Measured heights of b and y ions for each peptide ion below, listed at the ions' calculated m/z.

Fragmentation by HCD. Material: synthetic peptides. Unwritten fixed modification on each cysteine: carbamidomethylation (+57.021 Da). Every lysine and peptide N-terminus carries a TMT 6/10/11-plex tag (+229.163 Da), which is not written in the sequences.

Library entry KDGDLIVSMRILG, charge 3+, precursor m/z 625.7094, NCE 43
189.12:50 <y2>
294.22:30 <b1 2+>
351.73:280 <b2 2+>
380.24:40 <b3 2+>
437.76:999 <b4 2+>
458.31:30 <y4>
494.30:340 <b5 2+>
550.84:330 <b6 2+>
587.34:20 <y11 2+>
587.43:20 <b1>
589.35:40 <y5>
600.37:150 <b7 2+>
643.89:120 <b8 2+>
676.38:140 <y6>
702.46:10 <b2>
709.41:30 <b9 2+>
775.45:180 <y7>
874.50:60 <b4>
888.53:60 <y8>
987.59:30 <b5>
1001.62:170 <y9>
1100.67:40 <b6>
1173.67:90 <y11>
1288.69:30 <y12>

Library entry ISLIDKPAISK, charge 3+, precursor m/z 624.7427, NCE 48
343.25:819 <b1>
376.28:410 <y1>
430.29:999 <b2>
463.31:769 <y2>
543.37:629 <b3>
551.37:250 <y6 2+>
564.87:150 <b6 2+>
576.39:270 <y3>
608.89:30 <y7 2+>
613.40:50 <b7 2+>
647.43:190 <y4>
648.92:60 <b8 2+>
656.45:230 <b4>
665.43:20 <y8 2+>
744.48:709 <y5>
765.49:20 <y10 2+>
771.48:639 <b5>
1101.74:20 <y6>

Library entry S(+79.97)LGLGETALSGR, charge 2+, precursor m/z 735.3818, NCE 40
175.12:999 <y1>
232.14:260 <y2>
319.17:340 <y3>
397.17:470 <b1>
432.26:230 <y4>
452.25:50 <y9 2+>
503.29:290 <y5>
567.27:140 <b3>
604.34:779 <y6>
680.36:210 <b4>
733.38:120 <y7>
737.38:130 <b5>
790.41:549 <y8>
866.42:100 <b6>
903.49:180 <y9>
960.51:579 <y10>
1073.59:330 <y11>

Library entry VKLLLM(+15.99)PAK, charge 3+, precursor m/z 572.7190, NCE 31
272.69:180 <y3 2+>
329.24:40 <b1>
343.75:70 <b2 2+>
346.20:80 <y4 2+>
376.28:130 <y1>
400.29:210 <b3 2+>
402.75:10 <y5 2+>
447.31:80 <y2>
456.84:669 <b4 2+>
513.38:829 <b5 2+>
544.37:999 <y3>
586.90:829 <b6 2+>
635.42:10 <b7 2+>
670.94:30 <b8 2+>
686.50:20 <b2>
691.40:160 <y4>
694.46:60 <y8 2+>
799.58:40 <b3>
804.49:110 <y5>
912.66:80 <b4>
917.57:20 <y6>
1025.75:100 <b5>
1172.78:40 <b6>

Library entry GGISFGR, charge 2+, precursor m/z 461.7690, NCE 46
175.12:739 <y1>
232.14:120 <y2>
287.19:240 <b1>
344.21:999 <b2>
379.21:50 <y3>
457.30:380 <b3>
466.24:60 <y4>

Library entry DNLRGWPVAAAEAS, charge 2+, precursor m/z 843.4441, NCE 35
106.05:60 <y1>
177.09:80 <y2>
306.13:20 <y3>
345.20:120 <b1>
377.17:10 <y4>
459.24:40 <b2>
534.79:130 <b7 2+>
572.32:30 <b3>
584.33:290 <b8 2+>
619.85:559 <b9 2+>
655.36:779 <b10 2+>
690.88:649 <b11 2+>
715.36:30 <y8>
728.43:50 <b4>
755.40:999 <b12 2+>
785.45:30 <b5>
790.92:230 <b13 2+>
971.53:60 <b6>
1114.56:10 <y11>
1167.65:40 <b8>
1227.65:10 <y12>
1238.68:40 <b9>
1309.72:30 <b10>
1341.69:40 <y13>
1380.76:20 <b11>